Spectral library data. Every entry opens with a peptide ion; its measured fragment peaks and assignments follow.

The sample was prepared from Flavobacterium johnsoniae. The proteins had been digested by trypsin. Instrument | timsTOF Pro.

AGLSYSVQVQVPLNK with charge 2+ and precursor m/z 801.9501
221.13 = 12 | 348.17 = 11 | 361.15 = 11 | 378.18 = 42 | 396.20 = 20
419.20 = 15 | 449.21 = 13 | 460.25 = 12 | 464.24 = 13 | 471.29 = 100 y4
547.26 = 31 | 570.37 = 11 y5 | 579.29 = 31 | 642.32 = 10 | 648.34 = 43
660.34 = 21 b7-H2O | 698.41 = 35 y6 | 723.33 = 14 | 768.35 = 13 | 772.38 = 16
792.38 = 11 | 795.36 = 14 | 797.49 = 13 y7 | 803.89 = 26 | 811.39 = 89
882.43 = 24 | 905.48 = 19 b9 | 925.55 = 60 y8 | 996.47 = 26 | 1024.61 = 24 y9
1111.50 = 76 | 1111.65 = 34 y10 | 1114.60 = 23 b11-H2O | 1133.60 = 22 | 1210.58 = 23
1357.65 = 58 | 1456.83 = 14 y13-H2O | 1559.77 = 19 | 1601.84 = 39 | 1605.78 = 61
Confidence in the match: high

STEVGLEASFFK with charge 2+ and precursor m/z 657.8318
243.13 = 3 int. LE | 290.13 = 3 a3 | 294.18 = 4 y2 | 318.13 = 11 b3 | 327.14 = 2
371.19 = 7 int. GLEA | 389.20 = 7 a4 | 417.20 = 3 b4 | 441.25 = 8 y3 | 500.28 = 2
509.19 = 2 | 528.28 = 14 y4 | 559.30 = 4 | 571.29 = 4 | 575.27 = 2
587.29 = 8 | 599.23 = 23 | 599.32 = 20 y5 | 601.27 = 2 | 604.28 = 3
616.30 = 3 | 648.83 = 3 prec-H2O(2+) | 649.31 = 5 prec-NH3(2+) | 686.34 = 4 | 710.36 = 3 y6-H2O
728.36 = 35 y6 | 752.36 = 3 | 798.38 = 2 | 809.38 = 4 | 823.43 = 3 y7-H2O
841.46 = 18 y7 | 857.37 = 3 | 898.47 = 100 y8 | 979.50 = 2 | 988.51 = 2
997.54 = 44 y9 | 1126.57 = 20 y10 | 1152.56 = 2 | 1217.57 = 4 | 1279.65 = 2
Confidence in the match: high

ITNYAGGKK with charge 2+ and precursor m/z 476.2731
250.11 = 5 | 300.13 = 3 | 312.16 = 4 b3-NH3 | 317.18 = 4 | 329.18 = 4 b3
332.22 = 8 | 372.23 = 3 y4-NH3 | 384.12 = 5 | 389.15 = 5 | 389.26 = 8 y4
398.24 = 7 | 400.17 = 4 | 420.73 = 4 | 426.26 = 4 | 432.70 = 5
441.80 = 13 | 456.25 = 4 | 460.29 = 20 y5 | 535.12 = 4 | 555.28 = 4
591.29 = 4 | 600.29 = 4 | 623.36 = 12 y6 | 624.35 = 8 | 631.24 = 5
633.34 = 4 | 706.29 = 7 | 721.38 = 9 | 737.40 = 73 y7 | 739.40 = 5
750.29 = 5 | 776.41 = 7 | 804.41 = 6 | 816.36 = 5 | 820.44 = 9 y8-H2O
821.40 = 21 y8-NH3 | 838.45 = 100 y8 | 849.41 = 5 | 934.53 = 12 | 937.49 = 5
Confidence in the match: fairly high

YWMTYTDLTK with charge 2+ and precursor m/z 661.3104
233.16 = 21 | 322.16 = 33 a2 | 350.15 = 24 b2 | 357.20 = 7 | 361.25 = 6 y3
374.24 = 17 | 441.21 = 5 | 454.22 = 5 | 471.26 = 6 | 474.18 = 9
481.20 = 6 | 487.33 = 26 | 519.27 = 8 | 521.31 = 8 | 567.32 = 5
573.25 = 14 | 577.31 = 25 | 579.77 = 6 y9(2+) | 585.29 = 5 | 586.40 = 18
587.28 = 9 | 612.22 = 5 | 686.35 = 7 | 715.43 = 16 | 740.39 = 27 y6
789.40 = 4 | 799.38 = 5 | 841.43 = 50 y7 | 843.49 = 29 | 941.49 = 7
943.40 = 5 | 954.46 = 8 y8-H2O | 958.52 = 32 | 972.47 = 95 y8 | 1042.52 = 10
1044.56 = 5 | 1059.57 = 100 | 1070.54 = 4 | 1301.71 = 33 | 1303.66 = 9
Confidence in the match: high

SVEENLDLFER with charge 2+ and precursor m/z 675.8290
242.08 = 3 | 304.16 = 7 y2 | 316.15 = 7 b3 | 355.13 = 9 | 373.14 = 5
417.20 = 4 | 444.22 = 3 | 451.23 = 39 y3 | 458.23 = 3 | 468.20 = 8
514.22 = 5 | 542.20 = 6 b5-NH3 | 559.24 = 5 b5 | 564.32 = 46 y4 | 565.31 = 5
566.21 = 12 | 573.78 = 4 y9-H2O(2+) | 582.78 = 9 y9(2+) | 583.25 = 14 | 585.25 = 4
654.85 = 6 | 655.29 = 6 b6-NH3 | 672.31 = 10 b6 | 679.34 = 100 y5 | 702.35 = 3
770.31 = 5 b7-NH3 | 792.42 = 40 y6 | 802.41 = 4 | 852.41 = 3 | 889.38 = 10
889.46 = 5 | 906.47 = 75 y7 | 1017.51 = 4 y8-H2O | 1035.51 = 61 y8 | 1146.54 = 4 y9-H2O
1147.55 = 12 | 1164.56 = 75 y9 | 1239.56 = 6 | 1265.63 = 7 | 1352.72 = 19
Confidence in the match: high